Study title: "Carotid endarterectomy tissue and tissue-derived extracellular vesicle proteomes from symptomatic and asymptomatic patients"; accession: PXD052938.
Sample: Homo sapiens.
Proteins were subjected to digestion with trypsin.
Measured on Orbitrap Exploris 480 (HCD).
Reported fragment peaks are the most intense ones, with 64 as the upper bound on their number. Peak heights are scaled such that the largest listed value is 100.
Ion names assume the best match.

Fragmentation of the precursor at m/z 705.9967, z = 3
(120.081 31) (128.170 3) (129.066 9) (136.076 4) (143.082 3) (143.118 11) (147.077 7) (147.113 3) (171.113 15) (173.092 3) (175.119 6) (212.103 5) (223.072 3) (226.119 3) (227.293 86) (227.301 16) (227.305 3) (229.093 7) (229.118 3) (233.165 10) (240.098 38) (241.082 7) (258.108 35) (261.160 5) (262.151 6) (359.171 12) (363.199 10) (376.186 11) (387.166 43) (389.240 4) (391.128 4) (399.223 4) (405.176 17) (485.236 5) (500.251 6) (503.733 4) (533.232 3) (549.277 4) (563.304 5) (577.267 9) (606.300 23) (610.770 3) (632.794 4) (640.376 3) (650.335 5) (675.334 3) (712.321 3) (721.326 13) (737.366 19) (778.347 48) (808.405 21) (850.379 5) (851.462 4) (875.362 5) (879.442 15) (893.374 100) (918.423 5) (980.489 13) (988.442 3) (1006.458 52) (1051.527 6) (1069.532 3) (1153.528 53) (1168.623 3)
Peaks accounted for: 147.113 [y1 +K], 389.240 [y3 +LE], 563.304 [y5 +SS], 650.335 [y6 +S], 737.366 [y7 +S], 808.405 [y8 +A], 879.442 [y9 +A], 980.489 [y10 +T], 1051.527 [y11 +A], 721.326 [y14^2 +NEM[Oxidation]], 171.113 [b2 +VA], 399.223 [b4 +LD], 675.334 [b6 +FE], 918.423 [b8 +NE], 712.321 [y14-18^2], 850.379 [y16-18^2], 143.118 [a2], 376.186 [int LDF], 391.128 [int NEM[Oxidation]], 120.081 [Imm-F]
Putative IDs:
* VALDFENEM[Oxidation]ATAASSSSLEK	99%
Modifications: oxidation on M9 | Elemental formula: C88H142N22O36S | Monoisotopic mass: 2114.9678 Da | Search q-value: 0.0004 | Precursor neutral mass: 2114.968 Da | Termini: one end was not made by the enzyme | Residues the ladder does not order: V1-A2, L3-D4, F5-E6, N7-E8, L18-E19